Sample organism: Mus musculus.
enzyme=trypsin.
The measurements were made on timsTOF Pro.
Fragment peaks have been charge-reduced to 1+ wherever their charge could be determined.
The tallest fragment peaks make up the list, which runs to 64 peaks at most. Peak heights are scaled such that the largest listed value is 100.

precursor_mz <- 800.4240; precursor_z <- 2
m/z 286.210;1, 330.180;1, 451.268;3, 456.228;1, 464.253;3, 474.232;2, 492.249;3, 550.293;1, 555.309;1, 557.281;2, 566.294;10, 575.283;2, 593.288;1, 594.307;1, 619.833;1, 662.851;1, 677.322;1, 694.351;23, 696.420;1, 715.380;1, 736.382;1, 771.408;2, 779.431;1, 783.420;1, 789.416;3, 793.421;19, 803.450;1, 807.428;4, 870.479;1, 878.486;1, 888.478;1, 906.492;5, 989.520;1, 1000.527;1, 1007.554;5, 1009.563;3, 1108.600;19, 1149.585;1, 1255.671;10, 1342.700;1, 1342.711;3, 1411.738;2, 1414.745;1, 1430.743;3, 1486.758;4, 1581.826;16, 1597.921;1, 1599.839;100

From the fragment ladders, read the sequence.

The neutral mass is 1598.833 Da for the 2+ precursor at m/z 800.4240.

In the y series, reading runs from the C-terminus and begins at water plus a proton (19.018):
y ion 451.268: +432.250 = a gap of unknown composition
y ion 566.294: +115.026 = D
y ion 694.351: +128.057 = Q
y ion 793.421: +99.070 = V
y ion 1007.554: +214.133 = a gap (could be L/I + T, in either order)
y ion 1108.600: +101.046 = T
y ion 1255.671: +147.071 = F
y ion 1342.700: +87.029 = S
y ion 1486.758: +144.058 = a gap (could be G + S, in either order)
From the end of the y ladder to the whole peptide (MH+): 113.08 = L/I

The b ions, taken from the N-terminus, build up from a proton (1.007):
b ion 492.249: +491.242 = a gap of unknown composition
b ion 593.288: +101.039 = T
b ion 807.428: +214.140 = a gap (could be L/I + T, in either order)
b ion 906.492: +99.064 = V
b ion 1149.585: +243.093 = a gap (could be D + Q, or E + N, or G + W, in either order)
From the end of the b ladder to the whole peptide (MH+, less water): 432.25 = a gap of unknown composition

That gives L[144.058 Da]SFT[214.140 Da]VQD[432.250 Da]; these steps do not settle the rest. I and L are not distinguished.

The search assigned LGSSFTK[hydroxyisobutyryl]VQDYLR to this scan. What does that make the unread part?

GS weighs 144.053, for the gap of 144.058.
K[hydroxyisobutyryl] weighs 214.132, for the gap of 214.140.
YLR weighs 432.249, for the gap of 432.250.
Its calculated mass is 1598.830 Da, and the precursor gives 1598.833.

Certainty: fairly confident, 90%
Annotated peaks:
451.268 → y3 +YLR
566.294 → y4 +D
694.351 → y5 +Q
793.421 → y6 +V
1007.554 → y7 +K[hydroxyisobutyryl]
1108.600 → y8 +T
1255.671 → y9 +F
1342.700 → y10 +S
715.380 → y11^2 +S
1486.758 → y12 +G
492.249 → b5
593.288 → b6 +T
807.428 → b7 +K[hydroxyisobutyryl]
906.492 → b8 +V
1149.585 → b10 +QD
677.322 → y5-NH3
619.833 → y9-NH3^2
662.851 → y10-H2O^2
1411.738 → y11-H2O
474.232 → b5-H2O
789.416 → b7-H2O
888.478 → b8-H2O
464.253 → a5
779.431 → a7
1599.839 → parent